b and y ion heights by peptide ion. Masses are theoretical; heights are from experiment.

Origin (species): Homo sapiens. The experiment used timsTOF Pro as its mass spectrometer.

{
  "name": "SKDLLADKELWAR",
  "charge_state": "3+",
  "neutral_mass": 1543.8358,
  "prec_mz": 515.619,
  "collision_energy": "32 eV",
  "MZ": [216.134,331.161,432.235,444.245,494.764,545.319,557.311,665.362,674.362,802.457,917.484,988.521,1101.605],
  "intensity": [92,78,38,55,58,61,68,54,100,55,44,37,28],
  "assignment": ["b2","b3","y3","b4","y8^2","y4","b10^2","y11^2","y5","y6","y7","y8","y9"]
}

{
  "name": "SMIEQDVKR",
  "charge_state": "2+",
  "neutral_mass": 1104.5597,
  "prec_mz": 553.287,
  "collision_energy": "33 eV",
  "MZ": [332.164,402.282,461.206,517.309,645.368,774.410,887.495],
  "intensity": [80,55,74,89,48,100,60],
  "assignment": ["b3","y3","b4","y4","y5","y6","y7"]
}

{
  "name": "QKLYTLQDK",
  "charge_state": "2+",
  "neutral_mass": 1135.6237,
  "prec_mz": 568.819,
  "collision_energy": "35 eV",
  "MZ": [262.140,370.245,390.198,503.282,604.330,747.440,767.393,880.477,1008.572],
  "intensity": [38,74,43,41,65,31,100,59,24],
  "assignment": ["y2","b3","y3","y4","y5","b6","y6","y7","y8"]
}

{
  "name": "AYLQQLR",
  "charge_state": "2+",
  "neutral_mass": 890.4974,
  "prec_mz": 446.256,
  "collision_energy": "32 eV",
  "MZ": [288.203,416.262,476.250,544.320,657.404,820.468],
  "intensity": [65,50,79,71,100,13],
  "assignment": ["y2","y3","b4","y4","y5","y6"]
}

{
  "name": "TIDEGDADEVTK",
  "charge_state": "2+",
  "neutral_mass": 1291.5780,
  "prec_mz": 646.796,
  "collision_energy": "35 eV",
  "MZ": [215.139,330.166,476.271,591.298,662.336,702.294,777.362,834.384,946.364,963.427,1078.453],
  "intensity": [32,38,32,39,22,30,19,40,9,50,100],
  "assignment": ["b2","b3","y4","y5","y6","b7","y7","y8","b9","y9","y10"]
}

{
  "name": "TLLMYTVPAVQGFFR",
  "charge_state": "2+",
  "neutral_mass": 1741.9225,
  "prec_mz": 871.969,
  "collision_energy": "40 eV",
  "MZ": [215.139,328.223,459.264,622.327,654.336,723.375,753.404,822.443,921.494,1020.562,1121.610,1284.674,1415.714],
  "intensity": [40,98,64,49,31,30,25,39,100,54,34,12,36],
  "assignment": ["b2","b3","b4","b5","y5","b6","y6","b7","y8","y9","y10","y11","y12"]
}